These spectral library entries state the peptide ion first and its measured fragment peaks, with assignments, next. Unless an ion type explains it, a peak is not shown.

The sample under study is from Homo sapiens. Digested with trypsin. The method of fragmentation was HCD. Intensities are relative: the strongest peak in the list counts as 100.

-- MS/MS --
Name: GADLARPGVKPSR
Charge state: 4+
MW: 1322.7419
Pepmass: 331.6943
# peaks
101.0718=99 <a2>
129.0665=41 <b2>
159.0771=6 <AD-CO internal>
175.1196=28 <y1>
180.1063=4 <y3++>
187.0721=4 <AD internal>
201.1241=88 <DL-CO internal>
228.1461=6 <AR internal>
229.1191=6 <DL internal>
244.0937=6 <b3>
254.1507=5 <PGV internal>
262.1517=10 <y2>
341.1948=7 <y3-H2O>
359.2046=100 <y3>
456.2581=7 <DLAR internal>
484.2949=23 <y9++>
487.3001=11 <y4>
740.4438=9 <y7>
Confidence: 99%

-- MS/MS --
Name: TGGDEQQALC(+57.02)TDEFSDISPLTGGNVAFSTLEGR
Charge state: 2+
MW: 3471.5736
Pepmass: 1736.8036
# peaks
175.1185=36 <y1>
232.1408=85 <y2>
258.1106=16 <EQ internal>
331.1257=30 <b4>
361.1843=35 <y3>
442.1573=19 <b5-H2O>
460.1697=23 <b5>
570.2176=27 <b6-H2O>
575.3132=41 <y5>
588.2261=38 <b6>
662.3467=92 <y6>
716.2846=33 <b7>
769.3144=46 <b8-H2O>
770.2977=19 <b8-NH3>
787.3222=54 <b8>
809.4165=73 <y7>
880.4550=100 <y8>
882.3929=26 <b9-H2O>
900.4016=45 <b9>
1207.6075=76 <y12>
1308.6550=60 <y13>
1518.7913=79 <y15>
1605.8281=47 <y16>
Confidence: 99%